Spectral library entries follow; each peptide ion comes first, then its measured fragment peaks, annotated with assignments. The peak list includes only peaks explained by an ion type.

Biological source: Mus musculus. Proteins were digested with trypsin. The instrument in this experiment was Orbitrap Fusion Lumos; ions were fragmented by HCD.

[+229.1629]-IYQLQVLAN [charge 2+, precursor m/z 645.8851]
    [133.061,140] y1
    [136.076,35] immonium Y
    [157.134,38] int(LA-CO)
    [185.128,36] int(LA)
    [185.165,34] int(VL-CO)
    [187.071,80] y2-NH3
    [204.098,85] y2
    [213.160,36] int(VL)
    [230.170,123] tag ion
    [242.150,68] int(QL)
    [292.129,21] int(YQ)
    [315.259,56] a1
    [343.254,145] b1
    [478.323,19] a2
    [506.318,250] b2
    [606.382,78] a3
    [617.350,15] b3-NH3
    [634.376,999] b3
    [719.466,74] a4
    [730.434,22] b4-NH3
    [747.460,568] b4
    [847.524,153] a5
    [875.519,988] b5
    [946.592,48] a6
    [957.560,17] b6-NH3
    [974.587,243] b6
    [1087.671,17] b7
Probability: 99%